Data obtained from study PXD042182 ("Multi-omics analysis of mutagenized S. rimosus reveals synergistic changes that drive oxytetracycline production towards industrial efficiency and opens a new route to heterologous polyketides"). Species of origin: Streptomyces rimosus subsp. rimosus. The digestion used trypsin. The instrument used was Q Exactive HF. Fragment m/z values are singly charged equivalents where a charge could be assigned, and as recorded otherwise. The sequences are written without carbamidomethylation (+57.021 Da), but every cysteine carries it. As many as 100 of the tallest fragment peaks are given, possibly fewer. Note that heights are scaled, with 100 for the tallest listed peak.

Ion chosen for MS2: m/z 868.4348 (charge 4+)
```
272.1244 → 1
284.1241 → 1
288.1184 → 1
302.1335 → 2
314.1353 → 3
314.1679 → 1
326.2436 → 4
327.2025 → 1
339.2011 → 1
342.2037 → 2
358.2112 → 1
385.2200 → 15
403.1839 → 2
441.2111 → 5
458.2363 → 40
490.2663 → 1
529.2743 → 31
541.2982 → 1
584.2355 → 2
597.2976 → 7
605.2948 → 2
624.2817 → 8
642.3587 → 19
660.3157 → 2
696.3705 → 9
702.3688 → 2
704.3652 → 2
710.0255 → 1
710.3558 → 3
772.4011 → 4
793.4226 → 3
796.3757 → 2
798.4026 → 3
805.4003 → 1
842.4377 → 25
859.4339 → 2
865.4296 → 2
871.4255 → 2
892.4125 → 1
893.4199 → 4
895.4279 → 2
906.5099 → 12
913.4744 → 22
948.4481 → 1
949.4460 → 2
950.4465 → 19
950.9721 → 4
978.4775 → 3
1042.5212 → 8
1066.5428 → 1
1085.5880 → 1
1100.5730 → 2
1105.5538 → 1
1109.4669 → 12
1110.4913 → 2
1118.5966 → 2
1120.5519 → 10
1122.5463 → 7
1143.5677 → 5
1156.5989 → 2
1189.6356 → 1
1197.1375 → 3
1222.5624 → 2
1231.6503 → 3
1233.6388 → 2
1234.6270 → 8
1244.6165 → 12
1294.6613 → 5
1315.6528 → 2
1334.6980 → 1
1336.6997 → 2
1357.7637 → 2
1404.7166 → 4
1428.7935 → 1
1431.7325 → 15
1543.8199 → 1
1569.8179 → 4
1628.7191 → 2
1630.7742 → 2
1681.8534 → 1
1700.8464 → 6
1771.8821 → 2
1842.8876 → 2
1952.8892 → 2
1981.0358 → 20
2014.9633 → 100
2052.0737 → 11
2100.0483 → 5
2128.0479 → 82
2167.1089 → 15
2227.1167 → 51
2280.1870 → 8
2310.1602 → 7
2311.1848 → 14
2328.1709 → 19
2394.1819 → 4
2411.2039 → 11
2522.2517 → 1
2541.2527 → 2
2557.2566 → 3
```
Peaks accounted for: 272.1244: int EAA, 284.1241: int PGE, 302.1335: int TEA, 339.2011: int LAPG, 385.2200: b3+, 403.1839: int TTEA, 441.2111: y4-NH3+, 458.2363: y4+, 529.2743: y5+, 597.2976: b5+, 642.3587: y6+, 696.3705: b6+, 710.0255: b21+++, 793.4226: b7+, 842.4377: y8+, 906.5099: b8+, 913.4744: y9+, 1042.5212: y10+, 1105.5538: y33+++, 1143.5677: y11+, 1244.6165: y12+, 1431.7325: b13+, 1681.8534: y17-H2O+, 1700.8464: b16+, 1771.8821: b17+, 2014.9633: b20+, 2100.0483: a21+, 2128.0479: b21+, 2227.1167: b22+, 2310.1602: b23-H2O+, 2328.1709: b23+, 2411.2039: b24-H2O+, 2541.2527: b25-NH3+
Top candidate: RLDPDVPLPAYGHPGDAGADLVTTEAAELAPGER [99%]
Modified residues: none
Formula: C151H236N42O52
Calculated monoisotopic mass: 3469.7114 Da
Mass error: -0.4 ppm
Cleavages seen: 19 of 33
Species: Streptomyces rimosus
Measured neutral mass: 3469.710 Da